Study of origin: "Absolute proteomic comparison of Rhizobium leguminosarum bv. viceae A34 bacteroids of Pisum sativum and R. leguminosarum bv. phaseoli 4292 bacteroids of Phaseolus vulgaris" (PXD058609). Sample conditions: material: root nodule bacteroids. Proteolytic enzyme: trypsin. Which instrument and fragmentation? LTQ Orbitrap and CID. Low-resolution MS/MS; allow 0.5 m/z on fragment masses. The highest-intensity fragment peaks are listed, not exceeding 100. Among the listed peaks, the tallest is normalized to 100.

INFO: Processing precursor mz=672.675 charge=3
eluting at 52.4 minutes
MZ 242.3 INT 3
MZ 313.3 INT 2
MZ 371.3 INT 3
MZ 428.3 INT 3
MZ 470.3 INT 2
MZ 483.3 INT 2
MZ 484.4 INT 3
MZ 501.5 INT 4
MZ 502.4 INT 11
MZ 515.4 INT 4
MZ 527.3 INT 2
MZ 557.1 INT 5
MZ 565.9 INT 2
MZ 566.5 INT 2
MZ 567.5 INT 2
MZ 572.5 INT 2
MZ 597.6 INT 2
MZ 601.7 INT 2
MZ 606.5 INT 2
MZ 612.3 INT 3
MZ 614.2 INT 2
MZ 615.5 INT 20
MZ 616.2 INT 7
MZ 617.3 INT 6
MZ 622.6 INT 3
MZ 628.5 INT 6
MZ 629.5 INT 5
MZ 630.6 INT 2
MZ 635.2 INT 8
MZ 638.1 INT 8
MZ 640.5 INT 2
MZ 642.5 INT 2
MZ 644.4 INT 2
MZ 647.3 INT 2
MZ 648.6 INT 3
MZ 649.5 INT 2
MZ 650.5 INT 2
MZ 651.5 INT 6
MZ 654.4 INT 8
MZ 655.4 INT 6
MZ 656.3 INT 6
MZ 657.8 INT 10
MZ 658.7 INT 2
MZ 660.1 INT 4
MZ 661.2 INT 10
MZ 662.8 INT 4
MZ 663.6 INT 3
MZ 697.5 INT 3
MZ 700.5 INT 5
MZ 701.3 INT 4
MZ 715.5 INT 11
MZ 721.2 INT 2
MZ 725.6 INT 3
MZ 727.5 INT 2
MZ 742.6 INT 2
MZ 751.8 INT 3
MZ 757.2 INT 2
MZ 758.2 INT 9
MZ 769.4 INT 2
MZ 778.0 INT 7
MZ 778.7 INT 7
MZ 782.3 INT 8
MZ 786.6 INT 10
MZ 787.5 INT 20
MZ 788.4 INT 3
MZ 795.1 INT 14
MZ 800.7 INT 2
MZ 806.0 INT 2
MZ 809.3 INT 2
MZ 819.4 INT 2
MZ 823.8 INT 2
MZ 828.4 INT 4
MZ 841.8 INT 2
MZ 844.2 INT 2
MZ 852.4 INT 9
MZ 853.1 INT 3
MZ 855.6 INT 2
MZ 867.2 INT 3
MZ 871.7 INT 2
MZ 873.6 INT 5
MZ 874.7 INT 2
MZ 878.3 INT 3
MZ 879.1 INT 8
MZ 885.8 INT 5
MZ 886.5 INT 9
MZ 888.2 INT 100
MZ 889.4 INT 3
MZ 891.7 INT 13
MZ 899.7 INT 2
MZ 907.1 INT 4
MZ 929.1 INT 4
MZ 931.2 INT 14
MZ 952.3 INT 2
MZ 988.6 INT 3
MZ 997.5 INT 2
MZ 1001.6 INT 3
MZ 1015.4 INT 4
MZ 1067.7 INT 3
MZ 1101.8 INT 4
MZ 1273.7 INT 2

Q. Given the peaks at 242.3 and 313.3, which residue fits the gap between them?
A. Difference 71.0, in line with alanine (A) (residue mass 71.0).

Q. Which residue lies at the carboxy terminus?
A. It is histidine (H).

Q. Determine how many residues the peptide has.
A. The peptide is 20 residues long.

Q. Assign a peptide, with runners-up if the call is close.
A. LKADSTVASKEVLGDMSGAH
Estimated confidence: 99%
Other candidates: none

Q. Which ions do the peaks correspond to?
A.
  242.3 b2
  313.3 b3
  371.3 y4
  428.3 b4
  502.4 y5
  515.4 b5
  565.9 b11++
  615.5 b12++
  635.2 y19+++
  651.5 y13++
  697.5 b7-H2O
  700.5 b14++
  715.5 b7
  758.2 b15++
  787.5 y8
  788.4 y8 isotope
  795.1 y16++
  852.4 y17++
  867.2 b17++
  873.6 b9
  874.7 b9 isotope
  879.1 y18-H2O++
  886.5 y9
  888.2 y18++
  931.2 b19++
  1001.6 b10
  1015.4 y10

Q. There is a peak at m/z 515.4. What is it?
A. At m/z 515.4 the ion is b5, which denotes the first 5 residues (LKADS), charge 1+.

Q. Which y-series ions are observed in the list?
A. y4, y5, y8, y9, y10, y13, y16, y17, y18 and y19.

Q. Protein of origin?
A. 2,3-bisphosphoglycerate-dependent phosphoglycerate mutase (gpmA, B5ZWT2, Rhizobium leguminosarum), residues 192 to 211.